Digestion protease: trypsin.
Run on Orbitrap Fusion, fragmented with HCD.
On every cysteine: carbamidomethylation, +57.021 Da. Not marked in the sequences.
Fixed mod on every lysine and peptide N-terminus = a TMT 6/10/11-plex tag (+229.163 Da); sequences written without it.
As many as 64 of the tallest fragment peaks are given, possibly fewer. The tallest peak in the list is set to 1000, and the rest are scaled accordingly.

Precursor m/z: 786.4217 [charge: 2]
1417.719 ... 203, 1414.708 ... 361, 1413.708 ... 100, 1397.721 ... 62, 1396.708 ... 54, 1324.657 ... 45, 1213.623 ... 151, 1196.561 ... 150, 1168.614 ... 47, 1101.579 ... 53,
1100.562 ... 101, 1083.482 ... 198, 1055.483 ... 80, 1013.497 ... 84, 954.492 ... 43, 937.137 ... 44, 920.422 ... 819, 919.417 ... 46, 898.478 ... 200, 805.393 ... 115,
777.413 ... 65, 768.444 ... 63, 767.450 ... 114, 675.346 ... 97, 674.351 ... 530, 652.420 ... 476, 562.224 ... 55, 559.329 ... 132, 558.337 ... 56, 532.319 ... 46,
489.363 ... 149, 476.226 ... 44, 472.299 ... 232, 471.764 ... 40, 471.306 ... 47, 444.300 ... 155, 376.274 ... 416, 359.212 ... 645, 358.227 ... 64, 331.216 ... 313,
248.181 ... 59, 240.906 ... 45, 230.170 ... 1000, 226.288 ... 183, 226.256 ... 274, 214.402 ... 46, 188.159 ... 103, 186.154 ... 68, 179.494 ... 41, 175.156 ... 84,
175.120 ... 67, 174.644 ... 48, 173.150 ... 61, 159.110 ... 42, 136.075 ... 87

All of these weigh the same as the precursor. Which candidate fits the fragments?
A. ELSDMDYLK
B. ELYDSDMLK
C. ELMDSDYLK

A (ELSDMDYLK).

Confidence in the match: 0.99
Fragment matches: {"immonium Y": 136.08, "cleaved tag": 230.17, "a1": 331.22, "b1": 359.21, "y1": 376.27, "a2": 444.30, "b2": 472.30, "y2": 489.36, "b3": 559.33, "y3": 652.42, "b4": 674.35, "y4": 767.45, "p-H2O²⁺": 777.41, "b5": 805.39, "y5": 898.48, "b6": 920.42, "a7": 1055.48, "b7": 1083.48, "y7": 1100.56, "b8": 1196.56, "y8": 1213.62}